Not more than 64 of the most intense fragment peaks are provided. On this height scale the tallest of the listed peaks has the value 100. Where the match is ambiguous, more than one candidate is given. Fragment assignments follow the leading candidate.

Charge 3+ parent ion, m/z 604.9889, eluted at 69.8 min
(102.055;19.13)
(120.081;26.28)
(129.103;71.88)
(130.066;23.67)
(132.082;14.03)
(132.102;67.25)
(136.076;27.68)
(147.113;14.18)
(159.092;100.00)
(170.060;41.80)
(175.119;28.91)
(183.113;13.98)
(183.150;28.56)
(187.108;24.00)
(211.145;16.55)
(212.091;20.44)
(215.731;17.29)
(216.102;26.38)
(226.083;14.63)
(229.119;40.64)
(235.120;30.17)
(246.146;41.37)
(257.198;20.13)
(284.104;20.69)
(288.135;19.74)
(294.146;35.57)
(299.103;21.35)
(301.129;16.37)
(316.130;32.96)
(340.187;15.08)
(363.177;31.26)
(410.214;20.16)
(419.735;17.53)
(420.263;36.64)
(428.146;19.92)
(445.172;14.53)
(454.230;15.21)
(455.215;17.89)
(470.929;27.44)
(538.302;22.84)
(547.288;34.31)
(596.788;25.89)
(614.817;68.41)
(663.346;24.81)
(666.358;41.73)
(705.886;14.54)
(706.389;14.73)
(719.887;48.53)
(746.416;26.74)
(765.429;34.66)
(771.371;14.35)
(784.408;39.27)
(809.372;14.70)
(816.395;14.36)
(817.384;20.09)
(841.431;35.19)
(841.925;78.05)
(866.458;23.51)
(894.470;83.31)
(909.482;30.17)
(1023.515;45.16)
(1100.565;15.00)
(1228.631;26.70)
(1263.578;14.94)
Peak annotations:
- y1+, 132.10
- y2+, 246.15
- b2+, 257.20
- b2++, 129.10
- b3+, 420.26
- b6+, 866.46
- b8+, 1100.57
- b9+, 1228.63
- b9++, 614.82
- b10++, 663.35
- b11++, 719.89
- b12++, 784.41
- b13++, 841.43
- y2-NH3+, 229.12
- PIE internal, 340.19
- PHQ internal, 363.18
- PIEN internal, 454.23
- PYWPHQ internal, 809.37
- E immonium, 102.06
- Y immonium, 136.08
- W immonium, 159.09
Proposed peptide: KKYPYWPHQPIENL
Match confidence: 99%
Modifications: none
Elemental formula: C88H125N21O21
Theoretical neutral mass: 1811.9359 Da
Precursor error: +4.9 ppm
Bonds covered: 9 of 13
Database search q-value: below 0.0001
Protein: ATP synthase peripheral stalk subunit d, mitochondrial (Atp5pd, Q9DCX2)
Measured neutral mass: 1811.945 Da
Stretches of unproven order: P4-W6, P7-H8
Likely also present: WEEVQSYIR, charge 2, m/z 605.30; its peaks: y1+ 175.12, b2+ 316.13, b3+ 445.17, y4+ 538.30, y5+ 666.36, y6+ 765.43, y7+ 894.47, y8+ 1023.52

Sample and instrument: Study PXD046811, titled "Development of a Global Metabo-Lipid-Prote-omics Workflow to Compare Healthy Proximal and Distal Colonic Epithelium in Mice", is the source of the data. The sample material stems from Mus musculus. Conditions of this sample: genotype: wild type; health: healthy. Protein cleavage by trypsin. Instrument = Q Exactive HF-X; fragmentation = HCD.